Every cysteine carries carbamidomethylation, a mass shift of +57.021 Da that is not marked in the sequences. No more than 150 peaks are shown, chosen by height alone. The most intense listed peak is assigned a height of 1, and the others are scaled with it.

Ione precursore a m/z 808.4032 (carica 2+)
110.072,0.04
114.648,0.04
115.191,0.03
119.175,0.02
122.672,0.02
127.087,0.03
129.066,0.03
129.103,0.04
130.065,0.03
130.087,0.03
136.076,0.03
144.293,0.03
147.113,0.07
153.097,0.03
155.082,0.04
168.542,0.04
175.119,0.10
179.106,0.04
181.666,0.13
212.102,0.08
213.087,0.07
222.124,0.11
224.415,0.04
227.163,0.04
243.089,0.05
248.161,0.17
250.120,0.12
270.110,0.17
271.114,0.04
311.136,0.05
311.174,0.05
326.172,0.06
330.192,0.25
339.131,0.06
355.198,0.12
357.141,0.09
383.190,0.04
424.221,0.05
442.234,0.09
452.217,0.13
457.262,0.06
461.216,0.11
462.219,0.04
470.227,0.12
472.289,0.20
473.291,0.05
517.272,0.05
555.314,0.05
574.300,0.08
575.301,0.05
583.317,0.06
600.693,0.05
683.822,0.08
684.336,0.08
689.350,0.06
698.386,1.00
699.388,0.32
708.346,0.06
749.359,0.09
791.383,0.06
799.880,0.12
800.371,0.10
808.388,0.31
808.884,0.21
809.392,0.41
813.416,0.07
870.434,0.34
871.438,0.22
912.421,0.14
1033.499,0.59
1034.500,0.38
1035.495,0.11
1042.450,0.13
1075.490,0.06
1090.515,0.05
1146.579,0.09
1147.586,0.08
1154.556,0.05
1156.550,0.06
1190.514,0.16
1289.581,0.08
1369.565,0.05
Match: LSGPDIYGDPEPVTR
Chance of being right: 0.99
PTMs: none
Precursor mass error: +1.8 ppm
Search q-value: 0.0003
Protein match: Serine protease Rv3671c (Rv3671c, P9WHR9)
Protein positions: 315-329
Species: Mycobacterium tuberculosis
Observed mass: 1614.792 Da
What each peak is: 127.09: internal GP-28, 136.08: immonium Y, 155.08: internal GP, 175.12: y1, 213.09: internal PD, 270.11: internal GPD, 271.11: internal GPD M+1, 326.17: internal PDI, 355.20: b4, 357.14: internal SGPD, 442.23: a5, 452.22: b5-18, 470.23: b5, 472.29: y4, 473.29: y4 M+1, 555.31: a6, 583.32: b6, 698.39: y6, 699.39: y6 M+1, 708.35: y13^2, 813.42: y7, 870.43: y8, 871.44: y8 M+1, 1033.50: y9, 1034.50: y9 M+1, 1035.50: y9 M+2, 1146.58: y10, 1147.59: y10 M+1

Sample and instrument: Species: Mycobacterium tuberculosis H37Rv. Proteins were cut into peptides with trypsin. These spectra were measured on Orbitrap Eclipse.